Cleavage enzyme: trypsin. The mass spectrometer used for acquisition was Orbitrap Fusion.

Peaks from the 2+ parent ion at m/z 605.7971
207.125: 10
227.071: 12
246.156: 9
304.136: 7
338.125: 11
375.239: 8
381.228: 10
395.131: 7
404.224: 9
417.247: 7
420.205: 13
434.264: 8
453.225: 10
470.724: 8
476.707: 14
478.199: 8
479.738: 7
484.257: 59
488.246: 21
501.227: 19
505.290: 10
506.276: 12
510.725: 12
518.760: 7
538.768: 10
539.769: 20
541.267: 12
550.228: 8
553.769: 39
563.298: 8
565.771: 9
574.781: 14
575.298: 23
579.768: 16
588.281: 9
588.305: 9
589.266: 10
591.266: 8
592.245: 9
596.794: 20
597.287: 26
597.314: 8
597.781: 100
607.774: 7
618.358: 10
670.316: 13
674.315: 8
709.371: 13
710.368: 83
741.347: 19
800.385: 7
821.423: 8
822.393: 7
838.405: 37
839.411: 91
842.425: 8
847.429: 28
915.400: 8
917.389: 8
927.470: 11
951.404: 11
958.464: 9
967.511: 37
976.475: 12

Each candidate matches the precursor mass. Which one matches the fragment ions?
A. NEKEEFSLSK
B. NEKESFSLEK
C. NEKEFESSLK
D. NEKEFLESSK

Candidate C, NEKEFESSLK.

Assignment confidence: 0.99
Matched peaks: 227.071 -> b_2-NH3, 420.205 -> y_7²⁺, 434.264 -> y_4, 484.257 -> y_8²⁺, 501.227 -> b_4, 539.769 -> y_9-H2O²⁺, 563.298 -> y_5, 596.794 -> precursor-H2O²⁺, 597.287 -> precursor-NH3²⁺, 710.368 -> y_6, 822.393 -> y_7-NH3, 839.411 -> y_7, 951.404 -> b_8, 967.511 -> y_8